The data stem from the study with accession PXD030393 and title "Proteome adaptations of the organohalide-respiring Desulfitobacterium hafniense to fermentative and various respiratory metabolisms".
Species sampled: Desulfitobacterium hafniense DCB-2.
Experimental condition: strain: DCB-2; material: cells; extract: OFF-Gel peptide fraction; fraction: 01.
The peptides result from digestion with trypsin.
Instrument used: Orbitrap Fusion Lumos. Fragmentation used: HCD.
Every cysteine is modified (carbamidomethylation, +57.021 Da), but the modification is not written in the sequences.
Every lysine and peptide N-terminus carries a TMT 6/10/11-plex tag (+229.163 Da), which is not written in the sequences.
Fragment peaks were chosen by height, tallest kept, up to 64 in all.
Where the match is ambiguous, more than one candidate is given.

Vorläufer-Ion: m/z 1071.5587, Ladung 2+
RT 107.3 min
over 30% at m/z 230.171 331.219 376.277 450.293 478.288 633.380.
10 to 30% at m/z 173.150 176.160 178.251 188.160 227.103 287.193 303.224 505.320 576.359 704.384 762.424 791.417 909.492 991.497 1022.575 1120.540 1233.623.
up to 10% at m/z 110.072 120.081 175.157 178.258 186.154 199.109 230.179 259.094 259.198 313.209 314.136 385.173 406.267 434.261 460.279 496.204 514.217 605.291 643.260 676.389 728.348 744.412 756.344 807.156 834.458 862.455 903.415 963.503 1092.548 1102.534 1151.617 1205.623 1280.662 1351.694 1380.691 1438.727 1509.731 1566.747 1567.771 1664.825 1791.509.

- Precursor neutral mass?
  2141.103 Da = 2 × (m/z − 1.00728).

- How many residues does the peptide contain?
  It contains 15 residues.

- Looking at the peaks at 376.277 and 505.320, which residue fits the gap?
  Between the peaks lies a gap of 129.043, matching glutamate (E), for which the residue mass is 129.043.

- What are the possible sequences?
  * TFPESAEELFEGAEK, 99%

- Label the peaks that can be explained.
  376.277 y1 +K; 505.320 y2 +E; 576.359 y3 +A; 633.380 y4 +G; 762.424 y5 +E; 909.492 y6 +F; 1022.575 y7 +L; 1151.617 y8 +E; 1280.662 y9 +E; 1351.694 y10 +A; 1438.727 y11 +S; 1567.771 y12 +E; 1664.825 y13 +P; 331.219 b1 +T; 478.288 b2 +F; 704.384 b4 +PE; 791.417 b5 +S; 862.455 b6 +A; 991.497 b7 +E; 1120.540 b8 +E; 1233.623 b9 +L; 1380.691 b10 +F; 1509.731 b11 +E; 1566.747 b12 +G; 744.412 y5-H2O; 460.279 b2-H2O; 1102.534 b8-H2O; 303.224 a1; 450.293 a2; 676.389 a4; 834.458 a6; 963.503 a7; 1092.548 a8; 1205.623 a9; 199.109 internal-PE-CO; 227.103 internal-PE; 259.094 internal-EE; 314.136 internal-PES; 385.173 internal-PESA; 514.217 internal-PESAE; 643.260 internal-PESAEE; 120.081 immonium F; 230.171 tag ion

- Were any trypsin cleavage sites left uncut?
  Zero missed sites.

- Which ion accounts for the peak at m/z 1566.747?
  The ion observed at m/z 1566.747 is b12. It represents the first 12 residues (TFPESAEELFEG), charge 1+.

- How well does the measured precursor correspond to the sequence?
  The error is +4.4 ppm relative to the theoretical m/z of 1071.5540.